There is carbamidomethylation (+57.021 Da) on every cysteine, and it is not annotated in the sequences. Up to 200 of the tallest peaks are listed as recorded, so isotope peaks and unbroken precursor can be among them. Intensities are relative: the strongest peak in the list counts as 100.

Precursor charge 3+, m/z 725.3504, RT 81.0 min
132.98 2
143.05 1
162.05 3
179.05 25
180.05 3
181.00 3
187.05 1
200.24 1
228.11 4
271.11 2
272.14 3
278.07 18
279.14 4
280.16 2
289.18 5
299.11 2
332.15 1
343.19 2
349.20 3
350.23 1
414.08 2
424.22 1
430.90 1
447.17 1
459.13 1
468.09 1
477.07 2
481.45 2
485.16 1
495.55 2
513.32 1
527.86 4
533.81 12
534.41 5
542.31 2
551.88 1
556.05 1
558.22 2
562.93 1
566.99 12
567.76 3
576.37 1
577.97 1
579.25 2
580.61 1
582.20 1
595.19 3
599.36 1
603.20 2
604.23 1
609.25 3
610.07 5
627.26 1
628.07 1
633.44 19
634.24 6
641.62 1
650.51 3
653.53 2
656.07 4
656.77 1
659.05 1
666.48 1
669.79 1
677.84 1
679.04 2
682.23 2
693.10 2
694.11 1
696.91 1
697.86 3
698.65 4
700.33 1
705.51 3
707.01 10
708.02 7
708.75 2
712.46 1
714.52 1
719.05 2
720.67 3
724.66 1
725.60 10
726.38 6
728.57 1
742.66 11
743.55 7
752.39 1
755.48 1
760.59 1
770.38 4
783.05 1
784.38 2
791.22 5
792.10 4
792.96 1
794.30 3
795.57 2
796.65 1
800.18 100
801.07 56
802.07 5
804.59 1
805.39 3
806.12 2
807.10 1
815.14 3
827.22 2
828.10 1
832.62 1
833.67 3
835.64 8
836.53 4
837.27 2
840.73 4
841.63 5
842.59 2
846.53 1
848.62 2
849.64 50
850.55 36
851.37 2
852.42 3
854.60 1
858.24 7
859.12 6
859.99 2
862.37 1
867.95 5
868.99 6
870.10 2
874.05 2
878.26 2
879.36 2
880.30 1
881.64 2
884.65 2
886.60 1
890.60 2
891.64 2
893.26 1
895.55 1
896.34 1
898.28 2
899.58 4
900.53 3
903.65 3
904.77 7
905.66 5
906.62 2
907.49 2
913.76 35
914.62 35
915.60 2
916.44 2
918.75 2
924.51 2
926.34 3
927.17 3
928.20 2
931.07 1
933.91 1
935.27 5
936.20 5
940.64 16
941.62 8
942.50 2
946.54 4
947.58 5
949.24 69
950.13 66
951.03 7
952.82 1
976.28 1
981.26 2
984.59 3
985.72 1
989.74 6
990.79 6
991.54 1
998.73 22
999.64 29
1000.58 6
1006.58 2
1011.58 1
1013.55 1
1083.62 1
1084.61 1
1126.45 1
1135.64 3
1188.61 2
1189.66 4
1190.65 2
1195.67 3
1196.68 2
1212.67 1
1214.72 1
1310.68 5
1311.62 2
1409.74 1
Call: CKPVNTFVHESLADVQAVC (confidence 99%)
Modified residues: only the fixed ones | Chemical formula: C93H148N26O30S2 | Theoretical neutral mass: 2173.0296 Da | Precursor mass error: -0.1 ppm | Share of listed intensity explained: 36% | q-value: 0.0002 | Source protein: Ribonuclease pancreatic (RNASE1, P61823) | Taxon: Bos taurus | Cleavage: one end was not made by the enzyme
Identified fragments: y1 at 179.05; b2-18 at 271.11; b2-17 at 272.14; y2 at 278.07; b2 at 289.18; y3 at 349.20; y4 at 477.07; b15^3 at 566.99; b17^3 at 633.44; b11^2 at 650.51; b12^2 at 707.01; b13^2 at 742.66; b14^2 at 800.18; b15^2 at 849.64; b16^2 at 913.76; b8 at 946.54; b17^2 at 949.24; b18^2 or y18-18^2 at 998.73

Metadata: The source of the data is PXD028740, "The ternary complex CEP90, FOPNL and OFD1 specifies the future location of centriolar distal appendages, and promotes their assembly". Biological source: Homo sapiens. Conditions of this sample: strain: HEK293 Flp-In T-REx; material: centrosome-nucleus complexes; extract: streptavidin pull-down (BioID). Digestion of the proteins employed trypsin. Fragmentation: CID; instrument: Orbitrap Fusion. Fragment tolerance: 0.5 m/z.